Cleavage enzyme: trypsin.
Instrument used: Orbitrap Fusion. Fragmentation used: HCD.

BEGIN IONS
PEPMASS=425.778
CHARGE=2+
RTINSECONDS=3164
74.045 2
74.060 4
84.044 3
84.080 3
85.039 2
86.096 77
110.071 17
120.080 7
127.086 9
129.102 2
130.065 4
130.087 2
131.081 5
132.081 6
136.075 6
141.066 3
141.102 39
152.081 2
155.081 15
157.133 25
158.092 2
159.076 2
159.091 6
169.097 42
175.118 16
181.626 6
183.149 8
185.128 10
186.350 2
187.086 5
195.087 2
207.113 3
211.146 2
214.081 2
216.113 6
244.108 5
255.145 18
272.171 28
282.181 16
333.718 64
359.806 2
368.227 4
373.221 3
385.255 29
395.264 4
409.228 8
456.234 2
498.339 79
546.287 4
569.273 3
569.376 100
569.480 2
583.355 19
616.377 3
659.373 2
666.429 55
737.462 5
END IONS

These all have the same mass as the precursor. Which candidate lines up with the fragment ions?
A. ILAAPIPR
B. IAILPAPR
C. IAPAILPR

C - IAPAILPR.

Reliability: 0.99
Ions assigned:
ion	m/z
y5	569.376
y4	498.339
imm. L/I	86.096
y6++	333.718
y6	666.429
int. AP	169.097
int. AP-CO	141.102
y3	385.255
y2	272.171
a2	157.133
y2-NH3	255.145
b3	282.181
y1	175.118
b2	185.128
int. LP-CO	183.149
y7	737.462
int. PAIL	395.264
y3-NH3	368.227
y1-NH3	158.092
int. LP	211.146